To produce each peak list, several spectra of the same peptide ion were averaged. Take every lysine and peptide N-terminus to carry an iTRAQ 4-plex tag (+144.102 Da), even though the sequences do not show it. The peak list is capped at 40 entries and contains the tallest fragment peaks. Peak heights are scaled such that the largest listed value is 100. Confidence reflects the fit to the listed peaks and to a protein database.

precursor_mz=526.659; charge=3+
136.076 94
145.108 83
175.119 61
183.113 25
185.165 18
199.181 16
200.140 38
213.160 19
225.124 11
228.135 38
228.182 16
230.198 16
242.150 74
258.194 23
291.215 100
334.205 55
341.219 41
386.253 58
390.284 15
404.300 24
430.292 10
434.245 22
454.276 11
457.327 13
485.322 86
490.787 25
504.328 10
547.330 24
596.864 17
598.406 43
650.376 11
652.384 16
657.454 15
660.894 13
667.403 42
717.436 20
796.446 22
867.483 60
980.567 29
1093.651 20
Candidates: {"LQVLIAEGYKR": "99%"}
Elemental formula: C67[13C]6H124N18[15N]2O18; Theoretical neutral mass: 1576.9544 Da; Backbone bonds with an ion: 8 of 10; Protein match: Surface protein P113 (P113, Q8ILP3); Species: Plasmodium falciparum; Stretches of unproven order: G8-K10
Fragment annotation: 175.12 y(1) +R, 667.40 y(4) +GYK, 334.21 y(4)²⁺, 796.45 y(5) +E, 867.48 y(6) +A, 434.25 y(6)²⁺, 980.57 y(7) +I, 490.79 y(7)²⁺, 1093.65 y(8) +L, 547.33 y(8)²⁺, 596.86 y(9)²⁺ +V, 660.89 y(10)²⁺ +Q, 258.19 b(1) +L, 386.25 b(2) +Q, 485.32 b(3) +V, 598.41 b(4) +L, 430.29 y(2)-NH3, 650.38 y(4)-NH3, 652.38 y(10)-NH3²⁺, 230.20 a(1), 457.33 a(3), 185.17 internal VL-CO, 200.14 internal QV-CO, 213.16 internal VL, 228.14 internal QV, 341.22 internal QVL, 136.08 imm. Y, 145.11 intact tag

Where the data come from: Species sampled: Plasmodium falciparum. Ions fragmented via HCD.